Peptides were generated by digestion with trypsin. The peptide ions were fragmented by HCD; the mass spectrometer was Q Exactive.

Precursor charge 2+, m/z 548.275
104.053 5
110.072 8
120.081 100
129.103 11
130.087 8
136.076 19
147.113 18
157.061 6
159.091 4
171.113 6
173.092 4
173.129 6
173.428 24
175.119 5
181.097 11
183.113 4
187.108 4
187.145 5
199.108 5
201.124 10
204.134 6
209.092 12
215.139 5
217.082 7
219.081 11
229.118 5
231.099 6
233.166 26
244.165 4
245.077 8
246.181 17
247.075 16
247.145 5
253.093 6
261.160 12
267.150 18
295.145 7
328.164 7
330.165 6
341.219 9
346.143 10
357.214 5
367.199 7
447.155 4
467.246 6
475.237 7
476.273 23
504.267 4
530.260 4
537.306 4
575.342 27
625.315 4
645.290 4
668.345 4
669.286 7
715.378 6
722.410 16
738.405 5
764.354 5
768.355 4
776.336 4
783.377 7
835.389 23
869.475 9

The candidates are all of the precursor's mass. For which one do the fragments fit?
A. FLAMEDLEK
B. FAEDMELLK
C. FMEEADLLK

Option A: FLAMEDLEK.

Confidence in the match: 98%
Peak labels:
| m/z | ion |
|---|---|
| 120.081 | immonium F |
| 233.166 | a2 |
| 835.389 | y7 |
| 147.113 | y1 |
| 261.160 | b2 |
| 129.103 | y1-18 |
| 130.087 | y1-17 |
| 764.354 | y6 |
| 104.053 | immonium M |
| 447.155 | int(AMED) |
| 504.267 | y4 |